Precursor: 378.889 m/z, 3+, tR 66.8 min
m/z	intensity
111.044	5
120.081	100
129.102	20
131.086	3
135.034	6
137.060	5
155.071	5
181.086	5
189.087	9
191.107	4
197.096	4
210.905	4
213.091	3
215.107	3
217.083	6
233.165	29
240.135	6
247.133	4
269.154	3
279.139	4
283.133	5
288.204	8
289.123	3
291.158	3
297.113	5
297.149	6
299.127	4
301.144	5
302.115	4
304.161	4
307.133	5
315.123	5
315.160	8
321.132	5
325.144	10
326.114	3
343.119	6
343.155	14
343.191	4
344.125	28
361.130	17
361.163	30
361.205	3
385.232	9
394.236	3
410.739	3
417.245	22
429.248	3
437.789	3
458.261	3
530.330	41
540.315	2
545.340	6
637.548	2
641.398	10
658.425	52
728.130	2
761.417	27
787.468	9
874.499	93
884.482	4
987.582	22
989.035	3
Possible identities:
- FLSEKLERI - 99%
PTMs: none
Molecular formula: C52H87N13O15
Calculated monoisotopic mass: 1133.6445 Da
Matched intensity: 57%
Backbone bonds with an ion: 7 of 8
Taxon: Homo sapiens
Labelled peaks:
y2 +RI 288.204
y3 +E 417.245
y4 +L 530.330
y5 +K 658.425
y6 +E 787.468
y6^2 394.236
y7 +S 874.499
y8 +L 987.582
y5-17 641.398
y6-18^2 385.232
a2 233.165
internal-SE-28 189.087
internal-SE 217.083
internal-LSEK 458.261
Imm-F 120.081

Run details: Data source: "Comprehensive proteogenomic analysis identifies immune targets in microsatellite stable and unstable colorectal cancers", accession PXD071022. organism=Homo sapiens. The sample: material: primary tumor tissue (rectum); clinical group: rectum adenocarcinoma; extract: HLA class I peptides (W6/32 immunoprecipitation). A protease was not used on the sample before the peptides were measured. MS used: Orbitrap Ascend.